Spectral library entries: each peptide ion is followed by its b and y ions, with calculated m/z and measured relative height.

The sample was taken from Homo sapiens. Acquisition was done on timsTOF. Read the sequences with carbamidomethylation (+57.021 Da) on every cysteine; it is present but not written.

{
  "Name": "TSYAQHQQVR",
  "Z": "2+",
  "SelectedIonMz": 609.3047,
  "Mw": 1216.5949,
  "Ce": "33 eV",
  "mass_to_charge": [667.363, 866.459, 530.305, 795.422, 1029.522, 402.246, 352.150, 423.187, 274.187, 688.305, 816.363, 551.246, 1043.490, 944.422, 1116.554, 189.087],
  "abundance": [100, 68, 67, 66, 24, 23, 20, 18, 12, 11, 8, 8, 6, 6, 5, 1],
  "label": ["y5", "y7", "y4", "y6", "y8", "y3", "b3", "b4", "y2", "b6", "b7", "b5", "b9", "b8", "y9", "b2"]
}

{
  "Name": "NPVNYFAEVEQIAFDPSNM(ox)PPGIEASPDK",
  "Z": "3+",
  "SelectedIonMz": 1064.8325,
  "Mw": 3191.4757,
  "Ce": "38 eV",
  "mass_to_charge": [728.343, 1080.002, 579.279, 646.304, 785.856, 913.463, 359.193, 1303.110, 505.761, 1163.537, 1129.536, 517.262, 588.278, 311.171, 951.451, 1194.057, 935.426, 1010.515, 859.391, 446.225, 1570.705, 806.383, 1271.594, 1034.494, 1291.595, 735.346, 1404.679, 1491.197, 759.388, 1157.551, 1475.717, 1015.480, 894.909, 1455.678],
  "abundance": [100, 98, 82, 82, 77, 75, 70, 67, 63, 60, 59, 55, 53, 50, 49, 48, 47, 46, 43, 41, 40, 39, 36, 31, 31, 30, 30, 29, 27, 22, 22, 21, 19, 15],
  "label": ["y14^2+", "y20^2+", "y11^2+", "y6", "y15^2+", "y9", "y3", "y24^2+", "y10^2+", "b10", "y21^2+", "y5", "b5", "b3", "y18^2+", "y22^2+", "b8", "y10", "y16^2+", "y4", "y15", "b7", "y12", "b9", "b11", "b6", "b12", "y27^2+", "y7", "y11", "b13", "y19^2+", "y17^2+", "y14"]
}

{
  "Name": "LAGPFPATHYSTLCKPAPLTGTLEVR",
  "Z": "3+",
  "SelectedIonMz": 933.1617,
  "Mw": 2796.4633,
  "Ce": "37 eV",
  "mass_to_charge": [985.568, 758.866, 1156.607, 1262.649, 339.203, 486.271, 516.314, 577.332, 528.269, 828.461, 822.914, 906.959, 775.431, 1141.586, 1307.178, 1153.658, 1142.563],
  "abundance": [100, 79, 65, 64, 62, 62, 59, 56, 43, 42, 36, 34, 32, 31, 30, 28, 24],
  "label": ["y9", "b14^2+", "y21^2+", "b24^2+", "b4", "b5", "y4", "y11^2+", "b10^2+", "y15^2+", "b15^2+", "b17^2+", "y7", "b22^2+", "y24^2+", "y11", "b11"]
}

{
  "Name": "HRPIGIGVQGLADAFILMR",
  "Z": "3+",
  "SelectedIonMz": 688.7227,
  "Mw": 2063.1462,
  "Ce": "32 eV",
  "mass_to_charge": [564.835, 657.867, 415.753, 830.500, 600.354, 936.497, 508.293, 679.396, 366.219, 294.167, 479.783, 1015.580, 617.834, 1106.603, 561.326, 752.421, 1673.941, 674.410, 693.386, 731.431, 504.304, 865.460, 419.243, 958.558, 1049.581, 750.433],
  "abundance": [100, 45, 44, 43, 40, 36, 33, 30, 30, 28, 27, 24, 21, 21, 21, 21, 19, 19, 18, 18, 17, 16, 12, 12, 12, 10],
  "label": ["b11^2+", "b13^2+", "b8^2+", "b8", "b12^2+", "y8", "b10^2+", "y5", "b7^2+", "b2", "b9^2+", "b10", "y11^2+", "y10", "b5", "y14^2+", "y16", "b6", "b14^2+", "b7", "b4", "y7", "y3", "b9", "y9", "y6"]
}

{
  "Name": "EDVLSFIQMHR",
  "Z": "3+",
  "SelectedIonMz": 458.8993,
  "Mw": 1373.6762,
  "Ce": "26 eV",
  "mass_to_charge": [342.684, 918.461, 516.276, 443.218, 1031.546, 312.178, 684.361, 459.734, 344.145, 571.277, 245.077],
  "abundance": [100, 69, 56, 52, 51, 45, 45, 44, 33, 25, 21],
  "label": ["y5^2+", "y7", "y8^2+", "y3", "y8", "y2", "y5", "y7^2+", "b3", "y4", "b2"]
}

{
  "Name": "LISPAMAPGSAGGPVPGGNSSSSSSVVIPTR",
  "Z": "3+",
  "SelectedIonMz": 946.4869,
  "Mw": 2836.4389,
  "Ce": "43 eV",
  "mass_to_charge": [486.303, 1306.682, 684.375, 766.389, 771.472, 227.175, 1032.568, 373.219, 1113.062, 921.471, 717.863, 864.450, 925.481, 892.961, 945.536, 1110.561, 1531.771, 1077.543, 684.440, 482.297, 585.372, 613.338, 858.504, 996.518, 1119.600, 1377.697, 276.167, 1207.614, 1053.540],
  "abundance": [100, 87, 81, 81, 75, 74, 70, 66, 65, 65, 59, 59, 55, 49, 49, 49, 46, 44, 39, 38, 35, 35, 30, 27, 24, 23, 23, 22, 18],
  "label": ["y4", "b15", "b7", "y16^2+", "y7", "b2", "y10", "y3", "y25^2+", "y20^2+", "y15^2+", "y18^2+", "b10", "y19^2+", "y9", "b13", "y16", "y24^2+", "y6", "b5", "y5", "b6", "y8", "b11", "y11", "y14", "y2", "b14", "b12"]
}

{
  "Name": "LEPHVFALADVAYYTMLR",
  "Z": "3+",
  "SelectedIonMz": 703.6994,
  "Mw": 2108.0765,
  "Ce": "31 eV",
  "mass_to_charge": [794.420, 596.822, 846.418, 520.291, 419.243, 683.354, 288.203, 1016.523, 1093.568, 243.134, 454.255, 907.504, 1315.672, 933.982, 397.713, 632.340, 459.231, 576.314, 547.287, 566.279, 658.339, 1131.550, 917.455, 477.246, 723.382, 978.541, 1202.587, 1192.636, 1263.673],
  "abundance": [100, 98, 97, 86, 79, 73, 69, 67, 64, 61, 58, 55, 50, 45, 44, 44, 43, 40, 39, 36, 35, 31, 30, 23, 22, 22, 21, 17, 16],
  "label": ["b7", "b11^2+", "y6", "y4", "y3", "y5", "y2", "y8", "b10", "b2", "b8^2+", "b8", "y11", "y16^2+", "b7^2+", "b12^2+", "y7^2+", "b5", "b10^2+", "y9^2+", "y11^2+", "y9", "y7", "b4", "b6", "b9", "y10", "b11", "b12"]
}

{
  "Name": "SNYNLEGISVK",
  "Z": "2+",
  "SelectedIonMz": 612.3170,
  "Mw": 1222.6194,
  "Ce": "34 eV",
  "mass_to_charge": [632.361, 859.488, 745.445, 446.297, 503.319, 978.453, 333.213, 1022.552, 592.273, 365.146, 479.188],
  "abundance": [100, 74, 62, 52, 49, 49, 41, 35, 21, 16, 15],
  "label": ["y6", "y8", "y7", "y4", "y5", "b9", "y3", "y9", "b5", "b3", "b4"]
}

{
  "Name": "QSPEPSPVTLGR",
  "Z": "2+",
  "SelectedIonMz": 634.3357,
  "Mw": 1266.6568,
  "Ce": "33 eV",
  "mass_to_charge": [626.278, 442.193, 642.393, 729.425, 822.399, 826.478, 955.521, 216.098, 1052.573],
  "abundance": [100, 48, 43, 39, 33, 33, 21, 21, 12],
  "label": ["b6", "b4", "y6", "y7", "b8", "y8", "y9", "b2", "y10"]
}

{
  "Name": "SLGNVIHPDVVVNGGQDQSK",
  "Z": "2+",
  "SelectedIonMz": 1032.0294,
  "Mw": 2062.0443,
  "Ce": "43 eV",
  "mass_to_charge": [721.399, 1032.547, 932.443, 605.289, 662.310, 719.332, 1342.660, 362.203, 833.375, 1479.719, 471.256, 1031.512],
  "abundance": [100, 100, 97, 86, 82, 80, 68, 67, 63, 57, 49, 47],
  "label": ["b7", "b10", "y9", "y5", "y6", "y7", "y13", "y3", "y8", "y14", "b5", "y10"]
}

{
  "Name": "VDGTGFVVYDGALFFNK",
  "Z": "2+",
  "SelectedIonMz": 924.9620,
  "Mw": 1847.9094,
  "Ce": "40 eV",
  "mass_to_charge": [577.262, 1173.594, 373.172, 668.377, 1110.510, 408.224, 1181.547, 676.330, 1441.700, 938.462, 775.398, 1074.526, 796.435, 1272.662, 1476.752, 911.462],
  "abundance": [100, 61, 48, 48, 43, 39, 38, 36, 36, 35, 34, 34, 32, 32, 29, 27],
  "label": ["b6", "y10", "b4", "y5", "b11", "y3", "b12", "b7", "b14", "b9", "b8", "y9", "y7", "y11", "y13", "y8"]
}

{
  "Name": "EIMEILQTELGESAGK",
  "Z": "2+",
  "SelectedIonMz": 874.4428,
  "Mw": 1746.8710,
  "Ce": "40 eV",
  "mass_to_charge": [729.385, 362.203, 661.352, 1019.500, 374.174, 891.442, 616.301, 1087.534, 503.217, 857.444, 958.491, 243.134, 1374.711, 1386.682, 1257.640, 1245.668, 790.394, 548.267, 491.246, 1505.752, 1132.584, 1200.618],
  "abundance": [100, 63, 60, 59, 53, 46, 36, 34, 30, 29, 29, 28, 25, 25, 22, 20, 20, 19, 18, 17, 15, 15],
  "label": ["b6", "y4", "y7", "y10", "b3", "y9", "b5", "b9", "b4", "b7", "b8", "b2", "y13", "b12", "b11", "y12", "y8", "y6", "y5", "y14", "y11", "b10"]
}

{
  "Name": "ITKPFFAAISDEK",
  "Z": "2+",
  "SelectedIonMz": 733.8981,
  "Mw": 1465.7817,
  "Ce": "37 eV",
  "mass_to_charge": [343.234, 662.336, 733.373, 734.424, 1124.562, 478.214, 591.298, 391.182, 880.441, 276.155, 1027.510, 1320.683, 876.498, 1353.705, 1076.614, 587.355, 1191.641],
  "abundance": [100, 88, 70, 58, 58, 53, 48, 46, 46, 42, 40, 33, 32, 31, 24, 20, 19],
  "label": ["b3", "y6", "y7", "b6", "y10", "y4", "y5", "y3", "y8", "y2", "y9", "b12", "b8", "y12", "b10", "b5", "b11"]
}

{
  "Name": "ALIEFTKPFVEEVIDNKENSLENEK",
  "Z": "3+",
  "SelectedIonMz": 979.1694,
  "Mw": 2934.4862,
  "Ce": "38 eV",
  "mass_to_charge": [1109.076, 660.307, 1395.198, 417.204, 1067.021, 574.324, 1181.592, 602.794, 1090.537, 1209.134, 427.255, 276.155, 1131.068, 1255.126, 1319.607, 390.198, 962.443, 1503.809, 638.353, 1273.655, 752.408, 1432.691],
  "abundance": [100, 74, 65, 60, 60, 59, 52, 47, 45, 40, 39, 37, 37, 37, 35, 35, 35, 34, 33, 30, 26, 26],
  "label": ["b19^2+", "y11^2+", "b24^2+", "y7^2+", "y18^2+", "b5", "y20^2+", "y10^2+", "y9", "b21^2+", "b4", "y2", "y19^2+", "y21^2+", "y11", "y3", "y8", "b13", "b11^2+", "b22^2+", "b13^2+", "y12"]
}